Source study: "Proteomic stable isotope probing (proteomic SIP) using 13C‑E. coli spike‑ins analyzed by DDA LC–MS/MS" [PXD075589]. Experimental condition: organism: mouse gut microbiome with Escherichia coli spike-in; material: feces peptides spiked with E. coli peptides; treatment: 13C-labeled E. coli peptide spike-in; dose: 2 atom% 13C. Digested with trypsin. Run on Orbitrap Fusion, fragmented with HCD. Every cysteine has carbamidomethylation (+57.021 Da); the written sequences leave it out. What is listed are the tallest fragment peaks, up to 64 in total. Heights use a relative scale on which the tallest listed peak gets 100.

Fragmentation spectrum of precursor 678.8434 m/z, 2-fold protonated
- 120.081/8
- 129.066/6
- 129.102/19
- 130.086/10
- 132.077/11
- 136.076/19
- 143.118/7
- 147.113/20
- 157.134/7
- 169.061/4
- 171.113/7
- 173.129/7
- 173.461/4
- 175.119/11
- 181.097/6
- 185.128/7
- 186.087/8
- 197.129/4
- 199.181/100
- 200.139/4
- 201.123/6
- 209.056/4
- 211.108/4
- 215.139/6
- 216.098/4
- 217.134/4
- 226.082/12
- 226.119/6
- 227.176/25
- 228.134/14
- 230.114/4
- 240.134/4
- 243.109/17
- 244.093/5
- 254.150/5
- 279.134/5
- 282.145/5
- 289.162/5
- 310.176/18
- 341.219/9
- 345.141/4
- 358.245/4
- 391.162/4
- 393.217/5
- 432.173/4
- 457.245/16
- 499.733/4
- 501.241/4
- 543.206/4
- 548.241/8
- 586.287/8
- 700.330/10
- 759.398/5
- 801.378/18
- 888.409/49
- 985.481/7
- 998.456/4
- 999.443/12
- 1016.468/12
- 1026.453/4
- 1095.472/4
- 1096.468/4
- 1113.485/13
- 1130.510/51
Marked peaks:
y(1) 147.113
y(2) 310.176
y(3) 457.245
y(4) 586.287
y(5) 700.330
y(6) 801.378
y(7) 888.409
y(8) 1016.468
y(9) 1130.510
b(2) 227.176
b(3) 341.219
y(1)-18 129.102
y(1)-17 130.086
y(8)-18 998.456
y(8)-17 999.443
y(8)-18^2 499.733
y(9)-17 1113.485
a(2) 199.181
int IN-28 200.139
int QS 216.098
int NE-18 226.082
int IN 228.134
int NQ 243.109
int NE 244.093
int TNE 345.141
int NEF 391.162
int STNE 432.173
immonium F 120.081
immonium Y 136.076
Proposed sequence: LINQSTNEFYK 99%
Precursor error: +0.1 ppm
Matched intensity: 72%
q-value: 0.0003
Precursor neutral mass: 1355.672 Da
Stretches of unproven order: none